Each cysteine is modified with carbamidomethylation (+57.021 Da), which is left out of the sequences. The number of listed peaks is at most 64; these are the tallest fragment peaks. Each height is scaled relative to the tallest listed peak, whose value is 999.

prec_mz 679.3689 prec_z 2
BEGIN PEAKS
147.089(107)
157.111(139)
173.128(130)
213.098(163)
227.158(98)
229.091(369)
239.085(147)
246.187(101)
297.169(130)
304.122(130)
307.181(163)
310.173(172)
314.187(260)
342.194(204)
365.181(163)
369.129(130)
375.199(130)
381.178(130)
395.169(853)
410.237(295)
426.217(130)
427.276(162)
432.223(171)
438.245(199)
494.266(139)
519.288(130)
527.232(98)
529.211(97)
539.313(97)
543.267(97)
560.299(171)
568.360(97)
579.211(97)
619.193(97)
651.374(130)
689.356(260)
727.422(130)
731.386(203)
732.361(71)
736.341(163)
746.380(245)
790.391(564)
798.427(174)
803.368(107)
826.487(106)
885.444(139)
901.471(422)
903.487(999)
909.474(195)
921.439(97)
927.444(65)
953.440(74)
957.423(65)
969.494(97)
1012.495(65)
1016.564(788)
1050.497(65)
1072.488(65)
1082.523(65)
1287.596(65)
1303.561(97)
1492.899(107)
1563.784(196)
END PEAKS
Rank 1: GGNILLTEQGEVK, high, 99%
Mods: none
Formula: C58H100N16O21
Calculated monoisotopic mass: 1356.7249 Da
Precursor mass error: -1.2 ppm
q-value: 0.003
Precursor neutral mass: 1356.723 Da
Stretches of unproven order: G1-N3, Q9-K13
Ions assigned: 560.299 y5 | 689.356 y6 | 790.391 y7 | 903.487 y8 | 1016.564 y9 | 229.091 b3 | 798.427 b8 | 543.267 y5-NH3 | 651.374 b7-H2O | 909.474 b9-NH3

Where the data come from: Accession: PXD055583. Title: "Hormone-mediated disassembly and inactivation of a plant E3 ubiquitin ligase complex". The specimen is from Arabidopsis thaliana. Samples loaded on concentrator gel, in-gel trypsin digestion (Bruker Proteineer); nanoLC on BEH C18 column, 150 min gradient; TripleTOF 5600, positive ESI, information-dependent acquisition. The digestion used trypsin. The data come from TripleTOF 5600.